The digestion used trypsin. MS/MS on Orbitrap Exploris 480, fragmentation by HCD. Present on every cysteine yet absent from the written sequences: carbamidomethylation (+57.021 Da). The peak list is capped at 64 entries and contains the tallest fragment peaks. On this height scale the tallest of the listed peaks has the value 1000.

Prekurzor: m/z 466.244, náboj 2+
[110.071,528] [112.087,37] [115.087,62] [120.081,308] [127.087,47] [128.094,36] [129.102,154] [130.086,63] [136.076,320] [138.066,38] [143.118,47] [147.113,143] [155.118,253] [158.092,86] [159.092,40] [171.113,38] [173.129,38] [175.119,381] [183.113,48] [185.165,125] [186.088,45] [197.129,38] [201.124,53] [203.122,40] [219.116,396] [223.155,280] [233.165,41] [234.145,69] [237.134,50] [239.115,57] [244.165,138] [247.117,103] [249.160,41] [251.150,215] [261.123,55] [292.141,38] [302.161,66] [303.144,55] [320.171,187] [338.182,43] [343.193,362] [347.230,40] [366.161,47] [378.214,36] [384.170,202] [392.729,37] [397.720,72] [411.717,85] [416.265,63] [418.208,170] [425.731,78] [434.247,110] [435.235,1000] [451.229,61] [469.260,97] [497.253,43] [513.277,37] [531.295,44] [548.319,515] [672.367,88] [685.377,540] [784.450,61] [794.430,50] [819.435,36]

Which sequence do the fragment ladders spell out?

Converting the precursor at m/z 466.244 (2+) to neutral mass gives 930.473 Da.

y series, read from the C-terminus, beginning at water plus a proton (19.018):
y1 175.119: +156.101 = R
y2 338.182: +163.063 = Y
y3 435.235: +97.053 = P
y4 548.319: +113.084 = L/I
y5 685.377: +137.058 = H
y6 784.450: +99.073 = V
What is left from the last y ion to MH+: 147.03 = M(+15.99)

We read the b series from the N-terminus, starting from a proton (1.007):
b? 384.170: +383.163 = an open gap
b? 497.253: +113.083 = L/I
MH+ minus water minus the last b ion: 416.22 = an open gap

Record: peptide M[+15.9949]VHIPYR, matched; mass 930.475 Da, calculated. These steps cannot tell L from I.

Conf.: firm, 99%
Ions assigned:
175.119,y1
338.182,y2
435.235,y3
548.319,y4
685.377,y5
343.193,y5^2
784.450,y6
392.729,y6^2
384.170,b3
497.253,b4
158.092,y1-NH3
320.171,y2-H2O
418.208,y3-NH3
531.295,y4-NH3
183.113,b2-CH4SO
366.161,b3-H2O
219.116,a2
469.260,a4
434.247,parent-CH4SO^2
223.155,int. HI-CO
237.134,int. VH
251.150,int. HI
261.123,int. PY
110.071,Imm-H
112.087,Imm-R-NH3
136.076,Imm-Y